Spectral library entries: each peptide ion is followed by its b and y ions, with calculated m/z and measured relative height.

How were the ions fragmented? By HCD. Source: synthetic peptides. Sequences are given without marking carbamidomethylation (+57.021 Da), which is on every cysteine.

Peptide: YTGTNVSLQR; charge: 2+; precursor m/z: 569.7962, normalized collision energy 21
175.119; 8 [y1],
265.118; 58 [b2],
303.178; 8 [y2],
416.262; 7 [y3],
423.187; 9 [b4],
437.741; 7 [y8++],
488.265; 21 [y9++],
503.294; 49 [y4],
537.230; 7 [b5],
602.362; 15 [y5],
636.299; 12 [b6],
716.405; 26 [y6],
817.453; 9 [y7],
874.474; 100 [y8],
964.473; 3 [b9],
975.522; 10 [y9]

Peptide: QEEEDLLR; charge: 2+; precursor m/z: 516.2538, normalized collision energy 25
175.119; 11 [y1],
258.108; 2 [b2],
288.203; 11 [y2],
387.703; 2 [y6++],
401.287; 7 [y3],
516.314; 100 [y4],
645.357; 12 [y5],
774.399; 14 [y6],
903.442; 2 [y7]

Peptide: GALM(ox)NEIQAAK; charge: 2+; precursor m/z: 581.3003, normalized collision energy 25
129.066; 3 [b2],
147.113; 19 [y1],
218.150; 16 [y2],
242.150; 28 [b3],
289.187; 28 [y3],
387.211; 1 [y7++],
389.185; 21 [b4],
417.246; 24 [y4],
460.729; 36 [y8++],
503.228; 3 [b5],
517.271; 100 [y9++],
530.330; 27 [y5],
552.790; 6 [y10++],
632.271; 7 [b6],
659.372; 15 [y6],
745.355; 6 [b7],
773.415; 61 [y7],
873.413; 5 [b8],
920.451; 40 [y8],
944.451; 4 [b9],
1015.488; 5 [b10],
1033.535; 5 [y9]

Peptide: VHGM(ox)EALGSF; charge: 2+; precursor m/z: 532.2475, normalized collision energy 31
166.086; 100 [y1],
237.135; 12 [b2],
253.118; 38 [y2],
285.621; 3 [b5++],
294.156; 4 [b3],
310.140; 7 [y3],
321.139; 11 [b6++],
377.681; 4 [b7++],
406.192; 3 [b8++],
423.224; 2 [y4],
441.191; 5 [b4],
449.708; 1 [b9++],
570.234; 12 [b5],
641.271; 39 [b6],
754.355; 31 [b7],
770.339; 1 [y7],
811.377; 25 [b8],
898.409; 13 [b9]

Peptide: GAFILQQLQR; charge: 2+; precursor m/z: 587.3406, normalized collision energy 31
129.066; 2 [b2],
175.119; 14 [y1],
276.134; 56 [b3],
303.178; 12 [y2],
336.693; 1 [y5++],
389.218; 17 [b4],
393.235; 3 [y6++],
416.262; 10 [y3],
449.777; 1 [y7++],
502.302; 3 [b5],
523.311; 1 [y8++],
544.320; 22 [y4],
630.361; 1 [b6],
672.379; 60 [y5],
758.420; 1 [b7],
785.463; 100 [y6],
871.504; 1 [b8],
898.547; 27 [y7],
1045.615; 5 [y8]

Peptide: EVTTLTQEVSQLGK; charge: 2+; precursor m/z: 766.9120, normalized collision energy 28
147.113; 7 [y1],
204.134; 25 [y2],
229.118; 22 [b2],
317.218; 14 [y3],
330.166; 6 [b3],
431.214; 9 [b4],
445.277; 7 [y4],
495.267; 3 [y9++],
532.309; 31 [y5],
544.298; 6 [b5],
551.809; 6 [y10++],
631.377; 16 [y6],
645.345; 3 [b6],
652.856; 6 [y12++],
760.420; 24 [y7],
773.404; 4 [b7],
888.479; 32 [y8],
902.447; 4 [b8],
989.526; 100 [y9],
1001.515; 5 [b9],
1102.610; 28 [y10],
1203.658; 20 [y11],
1304.706; 25 [y12],
1329.690; 3 [b12]

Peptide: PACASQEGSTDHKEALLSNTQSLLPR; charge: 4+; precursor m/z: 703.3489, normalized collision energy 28
169.097; 16 [b2],
175.119; 5 [y1],
272.172; 41 [y2],
293.190; 1 [y5++],
329.128; 14 [b3],
357.219; 5 [y6++],
385.256; 29 [y3],
400.165; 7 [b4],
407.743; 8 [y7++],
464.764; 2 [y8++],
487.197; 4 [b5],
498.340; 27 [y4],
508.280; 1 [y9++],
523.891; 1 [b15+++],
561.586; 4 [b16+++],
564.822; 1 [y10++],
585.372; 100 [y5],
599.281; 6 [b17+++],
615.255; 4 [b6],
621.246; 1 [b12++],
628.292; 4 [b18+++],
666.306; 9 [b19+++],
699.988; 17 [b20+++],
713.430; 45 [y6],
742.675; 11 [b21+++],
744.298; 4 [b7],
749.815; 3 [b14++],
771.685; 6 [b22+++],
785.334; 7 [b15++],
801.320; 1 [b8],
809.380; 1 [b23+++],
814.478; 17 [y7],
841.876; 18 [b16++],
881.433; 3 [y24+++],
898.418; 15 [b17++],
911.495; 3 [y16++],
928.521; 8 [y8],
941.934; 7 [b18++],
998.955; 8 [b19++],
1015.553; 12 [y9],
1049.479; 4 [b20++],
1104.426; 2 [b11]

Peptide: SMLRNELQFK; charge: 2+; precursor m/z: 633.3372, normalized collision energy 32
147.113; 50 [y1],
219.080; 11 [b2],
294.181; 72 [y2],
332.164; 2 [b3],
366.179; 10 [b6++],
422.240; 9 [y3],
422.721; 5 [b7++],
486.750; 7 [b8++],
488.265; 7 [b4],
524.301; 4 [y8++],
535.324; 9 [y4],
560.284; 3 [b9++],
589.821; 2 [y9++],
602.308; 7 [b5],
664.366; 1 [y5],
731.350; 51 [b6],
778.409; 6 [y6],
844.435; 55 [b7],
934.510; 3 [y7],
972.493; 100 [b8],
1047.595; 4 [y8],
1119.562; 24 [b9]

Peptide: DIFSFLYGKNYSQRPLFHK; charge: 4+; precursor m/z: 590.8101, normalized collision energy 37
147.113; 64 [y1],
229.118; 53 [b2],
284.172; 47 [y2],
431.240; 14 [y3],
546.623; 12 [y13+++],
641.377; 17 [y5],
645.341; 26 [y10++],
662.351; 20 [y16+++],
709.389; 28 [y11++],
711.374; 22 [y17+++],
737.899; 83 [y12++],
819.431; 100 [y13++],
875.973; 45 [y14++],
1012.569; 21 [y8],
1175.632; 19 [y9]

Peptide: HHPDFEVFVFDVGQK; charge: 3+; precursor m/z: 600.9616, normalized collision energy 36
147.113; 11 [y1],
244.106; 8 [b4++],
275.125; 100 [b2],
275.171; 6 [y2],
317.640; 5 [b5++],
332.193; 41 [y3],
372.178; 1 [b3],
382.162; 24 [b6++],
431.261; 54 [y4],
431.696; 8 [b7++],
487.205; 18 [b4],
505.230; 2 [b8++],
546.288; 28 [y5],
634.273; 15 [b5],
693.357; 68 [y6],
763.316; 59 [b6],
792.425; 32 [y7],
862.384; 39 [b7],
939.493; 20 [y8],
1009.453; 13 [b8],
1038.562; 3 [y9],
1108.521; 2 [b9]

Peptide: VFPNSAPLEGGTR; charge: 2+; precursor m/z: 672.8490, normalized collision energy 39
175.119; 14 [y1],
247.144; 3 [b2],
365.198; 8 [y7++],
390.210; 28 [y4],
501.254; 1 [y10++],
519.252; 9 [y5],
632.336; 8 [y6],
713.362; 1 [b7],
729.389; 100 [y7],
800.426; 19 [y8],
887.458; 39 [y9],
1001.501; 33 [y10],
1098.554; 27 [y11]